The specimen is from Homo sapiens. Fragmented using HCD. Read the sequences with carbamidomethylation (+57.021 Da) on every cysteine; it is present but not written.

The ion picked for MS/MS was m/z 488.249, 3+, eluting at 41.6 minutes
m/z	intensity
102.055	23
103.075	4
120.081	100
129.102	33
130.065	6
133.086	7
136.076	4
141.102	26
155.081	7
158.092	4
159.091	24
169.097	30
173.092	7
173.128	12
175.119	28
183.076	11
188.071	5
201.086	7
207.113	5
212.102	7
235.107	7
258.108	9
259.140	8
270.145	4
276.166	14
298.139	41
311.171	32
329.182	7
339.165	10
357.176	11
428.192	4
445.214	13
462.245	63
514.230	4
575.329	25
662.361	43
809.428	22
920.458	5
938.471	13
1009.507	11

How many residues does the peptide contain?
Peptide length = 13 residues.

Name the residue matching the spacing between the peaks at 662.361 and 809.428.
The gap amounts to 147.067; the matching residue is phenylalanine (F) at residue mass 147.068.

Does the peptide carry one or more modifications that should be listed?
None.

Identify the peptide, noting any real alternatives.
#1 EAGVPAEFSIWTR, 0.99

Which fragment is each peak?
ion	m/z
Imm-F	120.081
y3	462.245
y5	662.361
int(PAE)	298.139
int(PA)	169.097
y1	175.119
int(PA-CO)	141.102
y4	575.329
Imm-W	159.091
a1	102.055
y6	809.428
y2	276.166
y7	938.471
y3-NH3	445.214
y8	1009.507
b2-H2O	183.076
b4	357.176
b4-H2O	339.165
b3	258.108
y2-NH3	259.140
a2	173.092
b2	201.086
a4	329.182
int(FS)	235.107
int(FS-CO)	207.113
y7-H2O	920.458
y1-NH3	158.092

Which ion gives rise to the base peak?
For m/z 120.081, the assignment is Imm-F: the immonium ion of phenylalanine.

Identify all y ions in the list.
y1, y2, y3, y4, y5, y6, y7 and y8.